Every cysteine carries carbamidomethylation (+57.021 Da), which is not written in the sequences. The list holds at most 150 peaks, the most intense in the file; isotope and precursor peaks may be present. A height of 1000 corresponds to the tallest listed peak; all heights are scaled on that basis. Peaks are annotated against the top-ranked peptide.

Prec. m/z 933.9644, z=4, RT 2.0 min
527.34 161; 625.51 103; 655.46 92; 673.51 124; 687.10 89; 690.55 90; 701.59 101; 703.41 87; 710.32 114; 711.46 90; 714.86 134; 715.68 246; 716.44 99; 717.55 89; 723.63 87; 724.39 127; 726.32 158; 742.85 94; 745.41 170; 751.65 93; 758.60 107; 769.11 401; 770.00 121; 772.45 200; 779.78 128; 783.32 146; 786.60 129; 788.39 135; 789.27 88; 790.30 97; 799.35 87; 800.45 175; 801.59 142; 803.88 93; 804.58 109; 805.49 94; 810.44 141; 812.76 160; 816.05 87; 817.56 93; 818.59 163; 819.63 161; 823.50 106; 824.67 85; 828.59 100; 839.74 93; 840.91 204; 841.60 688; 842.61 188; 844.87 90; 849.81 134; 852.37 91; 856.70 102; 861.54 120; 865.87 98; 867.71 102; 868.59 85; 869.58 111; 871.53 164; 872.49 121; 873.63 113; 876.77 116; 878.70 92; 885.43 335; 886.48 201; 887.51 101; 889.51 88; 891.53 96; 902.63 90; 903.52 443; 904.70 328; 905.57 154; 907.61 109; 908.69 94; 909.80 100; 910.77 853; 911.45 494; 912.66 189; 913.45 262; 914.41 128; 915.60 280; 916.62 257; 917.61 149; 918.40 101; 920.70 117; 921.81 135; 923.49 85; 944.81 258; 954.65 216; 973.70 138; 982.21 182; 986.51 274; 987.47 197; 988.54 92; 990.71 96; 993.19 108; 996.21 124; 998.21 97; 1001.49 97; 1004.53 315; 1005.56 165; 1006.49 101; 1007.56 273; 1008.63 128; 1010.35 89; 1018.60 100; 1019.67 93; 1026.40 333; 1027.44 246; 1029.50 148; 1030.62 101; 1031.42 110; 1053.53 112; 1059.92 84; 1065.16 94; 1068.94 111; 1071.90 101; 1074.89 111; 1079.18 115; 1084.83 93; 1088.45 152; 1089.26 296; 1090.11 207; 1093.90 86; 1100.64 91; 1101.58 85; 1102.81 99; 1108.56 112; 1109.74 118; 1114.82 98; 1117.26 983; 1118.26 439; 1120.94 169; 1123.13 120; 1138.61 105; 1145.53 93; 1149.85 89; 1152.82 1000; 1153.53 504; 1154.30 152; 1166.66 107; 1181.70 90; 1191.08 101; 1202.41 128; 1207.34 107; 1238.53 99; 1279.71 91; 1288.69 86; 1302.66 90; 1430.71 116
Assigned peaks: {"885.43": "y8", "1117.26": "y20++", "1152.82": "y21++", "769.11": "y21+++", "910.77": "y25+++", "790.30": "b7", "903.52": "b8", "1004.53": "b9", "886.48": "y8 iso1", "904.70": "b8 iso1", "1005.56": "b9 iso1"}
Top candidate: VTVIDDFITPDNVAGYM(ox)NAGFTYVIDAIDSVRPK (very likely)
Mods: oxidation on M17; Calculated monoisotopic mass: 3731.8393 Da; Cleavages seen: 6 of 33; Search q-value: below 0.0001; Measured neutral mass: 3731.828 Da; Residues whose order the peaks leave open: V1-F7, P10-V13, G15-D26, A27-K34

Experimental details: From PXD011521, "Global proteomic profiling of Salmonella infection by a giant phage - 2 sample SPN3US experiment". The enzyme used for digestion was trypsin. For these measurements the instrument was LTQ Orbitrap Velos. MS2 resolution: low (0.5 m/z tolerance).